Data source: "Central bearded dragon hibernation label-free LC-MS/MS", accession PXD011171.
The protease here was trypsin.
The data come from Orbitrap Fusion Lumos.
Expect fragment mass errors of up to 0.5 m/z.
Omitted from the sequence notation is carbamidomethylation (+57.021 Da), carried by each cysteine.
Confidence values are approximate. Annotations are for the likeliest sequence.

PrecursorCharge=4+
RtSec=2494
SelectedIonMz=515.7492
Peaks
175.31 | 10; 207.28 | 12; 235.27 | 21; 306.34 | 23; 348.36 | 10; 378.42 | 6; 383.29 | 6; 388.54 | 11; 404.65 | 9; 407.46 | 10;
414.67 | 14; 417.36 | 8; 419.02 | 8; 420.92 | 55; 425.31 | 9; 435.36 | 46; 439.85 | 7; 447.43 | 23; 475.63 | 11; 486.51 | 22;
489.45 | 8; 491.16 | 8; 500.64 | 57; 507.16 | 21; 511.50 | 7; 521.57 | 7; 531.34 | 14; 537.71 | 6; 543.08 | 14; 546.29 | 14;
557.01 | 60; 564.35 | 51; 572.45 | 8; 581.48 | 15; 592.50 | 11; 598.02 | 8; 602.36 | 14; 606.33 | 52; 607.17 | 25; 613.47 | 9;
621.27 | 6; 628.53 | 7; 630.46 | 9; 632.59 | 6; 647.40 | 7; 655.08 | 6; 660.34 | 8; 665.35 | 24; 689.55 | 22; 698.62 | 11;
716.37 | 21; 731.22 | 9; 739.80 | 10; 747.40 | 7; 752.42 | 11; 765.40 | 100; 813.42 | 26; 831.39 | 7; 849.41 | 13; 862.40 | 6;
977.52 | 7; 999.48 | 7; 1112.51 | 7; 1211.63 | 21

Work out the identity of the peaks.
b7 (765.40), b10^2+ (557.01), b9^2+ (500.64), b11^2+ (606.33), y4 (564.35), y3 (435.36), b15^2+ (813.42), y5 (665.35), y2 (306.34), b13-H2O^2+ (689.55), b11 (1211.63), b2 (235.27), y9^2+ (531.34), y4-H2O (546.29), y7 (849.41), a2 (207.28), y6 (752.42), b13^2+ (698.62), y1 (175.31), y7^2+ (425.31), b11^3+ (404.65), y3-H2O (417.36), b9 (999.48), b7-H2O (747.40), y5-H2O (647.40), b10 (1112.51), p-H2O^4+ (511.50), y7-H2O (831.39), b7^2+ (383.29), b12^2+ (655.08), b8 (862.40)

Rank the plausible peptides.
- YAGTKEDPHLVPSTEEMR (prob. 99%)

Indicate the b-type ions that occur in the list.
b2, b7, b8, b9, b10, b11, b12, b13 and b15.